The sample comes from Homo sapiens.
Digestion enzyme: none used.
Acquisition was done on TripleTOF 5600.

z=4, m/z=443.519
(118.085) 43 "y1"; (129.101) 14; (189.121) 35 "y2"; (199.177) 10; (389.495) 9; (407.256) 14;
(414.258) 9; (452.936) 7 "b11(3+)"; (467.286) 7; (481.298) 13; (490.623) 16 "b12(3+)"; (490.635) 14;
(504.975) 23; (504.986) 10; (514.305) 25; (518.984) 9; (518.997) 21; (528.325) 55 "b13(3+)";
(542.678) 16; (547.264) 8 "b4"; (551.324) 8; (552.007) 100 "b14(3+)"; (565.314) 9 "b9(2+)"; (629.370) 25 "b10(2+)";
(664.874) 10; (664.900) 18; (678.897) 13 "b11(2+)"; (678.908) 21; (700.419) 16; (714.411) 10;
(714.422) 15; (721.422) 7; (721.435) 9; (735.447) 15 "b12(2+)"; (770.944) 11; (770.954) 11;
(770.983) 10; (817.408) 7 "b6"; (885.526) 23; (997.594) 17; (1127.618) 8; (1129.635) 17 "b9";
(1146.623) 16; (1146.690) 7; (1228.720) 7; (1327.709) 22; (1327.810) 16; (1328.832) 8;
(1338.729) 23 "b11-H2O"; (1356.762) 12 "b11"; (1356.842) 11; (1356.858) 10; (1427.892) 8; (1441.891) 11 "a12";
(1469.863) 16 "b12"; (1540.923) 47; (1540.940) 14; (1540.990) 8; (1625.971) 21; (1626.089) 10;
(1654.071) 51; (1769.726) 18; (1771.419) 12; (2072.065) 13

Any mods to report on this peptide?
No, nothing to report.

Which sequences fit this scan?
RNFERNKAIKVIIAV
ID confidence: secure

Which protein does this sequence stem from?
C-C chemokine receptor type 7 (CCR7, P32248), residues 254 to 268.

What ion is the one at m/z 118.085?
Assignment for m/z 118.085: y1, i.e. the last residue (V), charge 1+.

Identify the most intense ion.
What appears at m/z 552.007 is b14(3+), namely the first 14 residues (RNFERNKAIKVIIA), charge 3+.

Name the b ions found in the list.
b4, b6, b9, b10, b11, b12, b13 and b14.